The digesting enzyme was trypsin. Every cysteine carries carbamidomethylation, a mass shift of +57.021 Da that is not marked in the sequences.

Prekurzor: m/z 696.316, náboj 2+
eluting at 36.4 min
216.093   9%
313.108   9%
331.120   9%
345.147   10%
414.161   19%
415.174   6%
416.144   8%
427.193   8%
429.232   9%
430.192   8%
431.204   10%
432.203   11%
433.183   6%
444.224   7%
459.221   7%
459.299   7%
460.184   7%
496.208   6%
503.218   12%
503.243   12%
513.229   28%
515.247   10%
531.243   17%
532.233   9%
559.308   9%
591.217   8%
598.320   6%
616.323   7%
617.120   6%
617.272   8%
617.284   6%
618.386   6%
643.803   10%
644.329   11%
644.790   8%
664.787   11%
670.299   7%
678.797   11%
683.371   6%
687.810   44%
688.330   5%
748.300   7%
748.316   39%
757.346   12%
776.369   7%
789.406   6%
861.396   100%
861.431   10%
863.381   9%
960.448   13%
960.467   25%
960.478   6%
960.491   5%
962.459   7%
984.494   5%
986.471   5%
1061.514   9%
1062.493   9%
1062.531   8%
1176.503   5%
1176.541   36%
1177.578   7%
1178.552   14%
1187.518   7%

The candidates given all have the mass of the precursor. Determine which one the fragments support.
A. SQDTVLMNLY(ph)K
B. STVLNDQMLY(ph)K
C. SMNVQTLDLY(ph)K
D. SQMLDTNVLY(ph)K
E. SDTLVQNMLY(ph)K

SQDTVLMNLY(ph)K, choice A.

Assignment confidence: 0.99
Assigned peaks: 617.272 y4, 748.316 y5, 861.396 y6, 431.204 y6(2+), 960.467 y7, 1061.514 y8, 1176.541 y9, 531.243 b5, 644.329 b6, 643.803 y10-H2O(2+), 414.161 b4-H2O, 513.229 b5-H2O, 984.494 b9-H2O, 687.810 precursor-NH3(2+)